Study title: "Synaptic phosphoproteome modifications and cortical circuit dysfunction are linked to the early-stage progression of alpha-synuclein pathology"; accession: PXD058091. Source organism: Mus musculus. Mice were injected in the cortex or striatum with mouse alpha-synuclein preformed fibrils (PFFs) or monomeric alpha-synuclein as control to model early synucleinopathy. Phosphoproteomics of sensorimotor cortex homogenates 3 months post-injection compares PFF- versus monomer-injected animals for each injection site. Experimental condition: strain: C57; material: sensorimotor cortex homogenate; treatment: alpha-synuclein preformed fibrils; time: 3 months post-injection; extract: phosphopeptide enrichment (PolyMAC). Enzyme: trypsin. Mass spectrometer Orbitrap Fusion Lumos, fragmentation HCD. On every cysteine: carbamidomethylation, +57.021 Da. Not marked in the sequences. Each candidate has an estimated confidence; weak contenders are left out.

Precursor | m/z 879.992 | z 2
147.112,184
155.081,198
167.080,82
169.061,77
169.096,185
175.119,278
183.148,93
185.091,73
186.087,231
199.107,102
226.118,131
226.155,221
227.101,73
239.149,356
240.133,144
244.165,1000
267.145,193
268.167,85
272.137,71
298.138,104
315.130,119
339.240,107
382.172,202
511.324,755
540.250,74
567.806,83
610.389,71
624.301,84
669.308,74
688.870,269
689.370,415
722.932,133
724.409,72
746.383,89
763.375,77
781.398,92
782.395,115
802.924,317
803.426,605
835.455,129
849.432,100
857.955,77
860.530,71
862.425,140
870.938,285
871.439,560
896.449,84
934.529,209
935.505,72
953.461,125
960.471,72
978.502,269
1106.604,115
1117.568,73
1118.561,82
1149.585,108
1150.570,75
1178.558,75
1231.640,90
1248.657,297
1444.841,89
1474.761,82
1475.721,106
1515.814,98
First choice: GQEPLKDQGPVVPGLPK [0.99]
Modified residues: none; Share of listed intensity explained: 36%; Cleavages seen: 9 of 16; Protein: Microtubule-associated protein 6 (Map6, Q7TSJ2); Organism: Mus musculus; Measured neutral mass: 1757.969 Da
Fragment matches:
147.11: y1
244.17: y2
511.32: y5
610.39: y6
1106.60: y11
1444.84: y14
722.93: y14++
186.09: b2
315.13: b3
896.45: b8
953.46: b9
1149.59: b11
1248.66: b12
1515.81: b15
226.16: y2-H2O
339.24: y3-H2O
169.06: b2-NH3
1231.64: b12-NH3
268.17: int. PGL